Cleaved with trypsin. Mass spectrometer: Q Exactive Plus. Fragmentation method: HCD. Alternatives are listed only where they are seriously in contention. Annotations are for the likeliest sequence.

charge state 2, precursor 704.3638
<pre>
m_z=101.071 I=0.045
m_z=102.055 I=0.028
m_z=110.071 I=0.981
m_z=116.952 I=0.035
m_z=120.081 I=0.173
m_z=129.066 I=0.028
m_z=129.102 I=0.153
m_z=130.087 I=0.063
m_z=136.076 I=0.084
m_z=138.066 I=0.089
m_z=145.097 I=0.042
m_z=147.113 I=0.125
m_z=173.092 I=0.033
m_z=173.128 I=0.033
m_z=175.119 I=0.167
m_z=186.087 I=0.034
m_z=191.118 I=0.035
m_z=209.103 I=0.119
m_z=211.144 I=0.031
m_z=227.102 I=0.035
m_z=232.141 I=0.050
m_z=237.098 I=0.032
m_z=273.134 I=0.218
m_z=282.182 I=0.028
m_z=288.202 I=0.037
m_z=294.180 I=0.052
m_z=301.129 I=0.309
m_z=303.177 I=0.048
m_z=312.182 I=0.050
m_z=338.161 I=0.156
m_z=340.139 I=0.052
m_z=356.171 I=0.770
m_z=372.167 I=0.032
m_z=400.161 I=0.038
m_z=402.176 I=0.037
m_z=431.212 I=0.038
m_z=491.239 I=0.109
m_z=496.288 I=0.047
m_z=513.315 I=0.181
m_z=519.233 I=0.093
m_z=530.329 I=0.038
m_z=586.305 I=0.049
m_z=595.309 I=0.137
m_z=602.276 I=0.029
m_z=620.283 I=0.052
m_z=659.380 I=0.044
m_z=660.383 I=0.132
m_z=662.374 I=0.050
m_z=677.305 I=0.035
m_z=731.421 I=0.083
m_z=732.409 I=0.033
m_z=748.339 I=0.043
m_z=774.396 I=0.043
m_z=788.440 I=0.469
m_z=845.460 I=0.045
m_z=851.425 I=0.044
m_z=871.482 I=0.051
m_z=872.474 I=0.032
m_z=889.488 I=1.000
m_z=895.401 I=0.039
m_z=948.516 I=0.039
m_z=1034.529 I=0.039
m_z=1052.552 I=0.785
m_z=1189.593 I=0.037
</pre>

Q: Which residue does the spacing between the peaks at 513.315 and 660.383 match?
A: A residue mass of 147.068, that of phenylalanine (F), matches the observed gap of 147.068.

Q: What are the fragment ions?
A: 101.071 = int GA-CO; 110.071 = immonium H; 120.081 = immonium F; 129.066 = int GA; 136.076 = immonium Y; 175.119 = y1; 191.118 = a2; 209.103 = int AH; 211.144 = int PI; 232.141 = y2; 273.134 = int HY-CO; 282.182 = int PIA; 301.129 = int HY; 303.177 = y3; 338.161 = b3-H2O; 356.171 = b3; 372.167 = int AHY; 402.176 = int HYT; 491.239 = a4; 496.288 = y5-NH3; 513.315 = y5; 519.233 = b4; 586.305 = y11-H2O++; 595.309 = y11++; 602.276 = b5-H2O; 620.283 = b5; 660.383 = y6; 677.305 = b6; 731.421 = y7; 748.339 = b7; 788.440 = y8; 871.482 = y9-H2O; 889.488 = y9; 895.401 = b8; 1052.552 = y10

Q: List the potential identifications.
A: FAHYTGAFPIAGR (0.99)